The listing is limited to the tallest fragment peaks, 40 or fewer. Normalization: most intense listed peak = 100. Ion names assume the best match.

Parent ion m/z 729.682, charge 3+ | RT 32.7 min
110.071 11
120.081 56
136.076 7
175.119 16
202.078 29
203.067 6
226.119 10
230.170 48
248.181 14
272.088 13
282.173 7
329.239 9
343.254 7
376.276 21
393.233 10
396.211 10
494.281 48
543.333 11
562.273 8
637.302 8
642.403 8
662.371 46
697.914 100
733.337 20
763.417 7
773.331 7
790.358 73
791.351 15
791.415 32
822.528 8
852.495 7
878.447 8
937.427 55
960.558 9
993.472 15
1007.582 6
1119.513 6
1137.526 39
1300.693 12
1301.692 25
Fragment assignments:
  175.119 y_1+
  562.273 y_4+
  733.337 y_6+
  790.358 y_7+
  937.427 y_8+
  393.233 b_1+
  494.281 b_2+
  662.371 b_4+
  791.415 b_5+
  878.447 b_6+
  993.472 b_7+
  1137.526 b_9+
  773.331 y_7-NH3+
  1119.513 b_9-H2O+
  763.417 a_5+
  203.067 int. SD
  120.081 immonium F
  136.076 immonium Y
  230.170 intact tag
Candidate: (+229.16)-YTPAESDSGLFGGNSNWR
Probability correct: 0.99
Modifications: a TMT 6/10/11-plex tag on the N-terminus
Monoisotopic mass: 2186.0232 Da
Bonds covered: 12 of 17
Order not shown by the fragments: P3-A4, S8-G9, G13-N14, S15-W17

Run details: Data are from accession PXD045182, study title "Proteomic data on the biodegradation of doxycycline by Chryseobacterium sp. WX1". The sample is from Chryseobacterium sp. P567. The protease used was trypsin. Instrument: Orbitrap Exploris 480, HCD.